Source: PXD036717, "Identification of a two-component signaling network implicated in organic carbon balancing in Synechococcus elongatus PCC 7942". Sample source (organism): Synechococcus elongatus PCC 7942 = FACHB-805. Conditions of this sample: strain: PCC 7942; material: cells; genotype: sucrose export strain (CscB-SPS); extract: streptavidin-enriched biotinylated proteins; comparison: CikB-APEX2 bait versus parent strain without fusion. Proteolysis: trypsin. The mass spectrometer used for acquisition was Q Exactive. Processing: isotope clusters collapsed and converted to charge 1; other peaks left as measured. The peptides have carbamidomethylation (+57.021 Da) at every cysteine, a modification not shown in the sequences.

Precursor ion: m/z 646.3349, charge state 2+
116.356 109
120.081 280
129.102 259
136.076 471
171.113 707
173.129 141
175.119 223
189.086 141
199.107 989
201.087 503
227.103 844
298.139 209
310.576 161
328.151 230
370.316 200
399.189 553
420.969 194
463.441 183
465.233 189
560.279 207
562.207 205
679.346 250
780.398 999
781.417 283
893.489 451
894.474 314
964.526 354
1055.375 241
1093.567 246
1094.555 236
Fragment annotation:
780.398 → y7
199.107 → b2
227.103 → internal-PE
171.113 → a2
399.189 → b4
201.087 → internal-EA
893.489 → y8
964.526 → y9
120.081 → F immonium
679.346 → y6
1093.567 → y10
328.151 → b3
175.119 → y1
298.139 → internal-PEA
Suggested sequence: TPEAITANATFR (0.99)
Modifications: none
Theoretical neutral mass: 1290.6568 Da
Explained intensity: 66%